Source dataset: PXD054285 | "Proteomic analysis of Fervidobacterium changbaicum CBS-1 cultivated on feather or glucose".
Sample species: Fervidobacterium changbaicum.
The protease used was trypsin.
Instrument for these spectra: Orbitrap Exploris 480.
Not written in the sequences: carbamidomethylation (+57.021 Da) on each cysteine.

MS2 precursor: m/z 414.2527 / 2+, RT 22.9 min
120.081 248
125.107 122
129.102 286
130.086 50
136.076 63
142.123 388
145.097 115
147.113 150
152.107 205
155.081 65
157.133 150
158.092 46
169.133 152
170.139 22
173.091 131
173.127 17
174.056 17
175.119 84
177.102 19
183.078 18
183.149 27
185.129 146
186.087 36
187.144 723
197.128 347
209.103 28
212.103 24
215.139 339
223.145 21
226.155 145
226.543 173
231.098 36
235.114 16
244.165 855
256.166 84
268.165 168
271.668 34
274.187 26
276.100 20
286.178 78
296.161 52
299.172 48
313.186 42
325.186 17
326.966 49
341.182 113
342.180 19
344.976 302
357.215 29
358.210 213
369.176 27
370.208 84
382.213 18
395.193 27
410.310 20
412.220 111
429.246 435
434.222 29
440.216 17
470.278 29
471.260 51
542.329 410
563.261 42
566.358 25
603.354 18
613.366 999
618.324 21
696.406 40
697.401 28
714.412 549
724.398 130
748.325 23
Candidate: LTAIANPK [99%]
Formula: C37H66N10O11
Mass error: -0.5 ppm
Share of listed intensity explained: 72%
Bond coverage: 7 of 7
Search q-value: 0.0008
Protein match: Uncharacterized protein (CBS1_04960, A0ABX5QRW9)
Location: 242-249
Order not fixed by the main ion series: none
Assignments:
- 129.10: y1-H2O
- 130.09: y1-NH3
- 145.10: int(TA-CO)
- 147.11: y1
- 155.08: int(TA-H2O)
- 157.13: int(AI-CO)
- 158.09: int(AN-CO)
- 173.09: int(TA)
- 185.13: int(AI)
- 186.09: int(AN)
- 187.14: a2
- 197.13: b2-H2O
- 212.10: int(NP)
- 215.14: b2
- 226.16: y2-H2O
- 244.17: y2
- 256.17: int(AIA)
- 268.17: b3-H2O
- 271.67: y5++
- 286.18: b3
- 299.17: int(IAN)
- 341.18: y3-NH3
- 357.22: int(TAIA)
- 358.21: y3
- 370.21: int(AIAN)
- 412.22: y4-NH3
- 429.25: y4
- 542.33: y5
- 613.37: y6
- 696.41: y7-H2O
- 714.41: y7